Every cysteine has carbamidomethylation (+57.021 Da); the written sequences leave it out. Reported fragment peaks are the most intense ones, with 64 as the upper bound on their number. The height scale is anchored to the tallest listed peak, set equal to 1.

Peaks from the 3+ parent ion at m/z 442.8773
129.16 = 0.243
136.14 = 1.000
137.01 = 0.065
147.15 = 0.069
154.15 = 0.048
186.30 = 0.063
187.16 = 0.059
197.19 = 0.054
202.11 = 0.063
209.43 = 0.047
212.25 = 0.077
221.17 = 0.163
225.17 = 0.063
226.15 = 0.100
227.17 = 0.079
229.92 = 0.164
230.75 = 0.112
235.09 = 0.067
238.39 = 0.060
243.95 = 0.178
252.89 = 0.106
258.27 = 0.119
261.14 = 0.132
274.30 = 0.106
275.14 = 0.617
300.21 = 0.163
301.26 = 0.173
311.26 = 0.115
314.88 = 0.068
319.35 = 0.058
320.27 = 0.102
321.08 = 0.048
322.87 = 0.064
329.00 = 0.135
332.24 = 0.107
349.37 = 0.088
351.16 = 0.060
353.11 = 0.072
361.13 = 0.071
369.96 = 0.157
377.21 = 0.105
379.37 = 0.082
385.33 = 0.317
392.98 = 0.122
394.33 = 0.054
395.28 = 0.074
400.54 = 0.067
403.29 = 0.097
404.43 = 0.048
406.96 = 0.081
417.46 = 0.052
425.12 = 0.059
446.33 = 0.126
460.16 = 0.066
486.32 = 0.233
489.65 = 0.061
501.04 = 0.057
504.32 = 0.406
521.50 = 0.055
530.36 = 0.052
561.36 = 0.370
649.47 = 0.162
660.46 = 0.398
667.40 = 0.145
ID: HHQTYVDNANK
ID confidence: confident
Formula: C56H83N19O19
Calculated monoisotopic mass: 1325.6113 Da
Error: -0.9 ppm
Intensity explained: 51%
Bond coverage: 9 of 10
Protein match: Superoxide dismutase [Mn] (sodA, Q9RUV2)
Residues: 31-41
Species: Deinococcus radiodurans
Ions assigned: y1 +K at 147.15; y2 +N at 261.14; y3 +A at 332.24; y4 +N at 446.33; y5 +D at 561.36; y6 +V at 660.46; b2 +HH at 275.14; b3 +Q at 403.29; b4 +T at 504.32; b4++ at 252.89; b5 +Y at 667.40; y1-H2O at 129.16; b3-H2O at 385.33; b4-H2O at 486.32; immonium Y at 136.14

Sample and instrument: The material is from Deinococcus radiodurans R1 = ATCC 13939 = DSM 20539. Conditions of this sample: strain: R1 (ATCC 13939); material: whole-cell lysate; genotype: wild type; treatment: 8-oxoG-modified RNA bait; medium: TGY; time: harvested at OD600 0.8; extract: RNA affinity pull-down eluate. Proteins were digested with trypsin. The peptide ions were fragmented by HCD. Fragment tolerance: 0.5 m/z.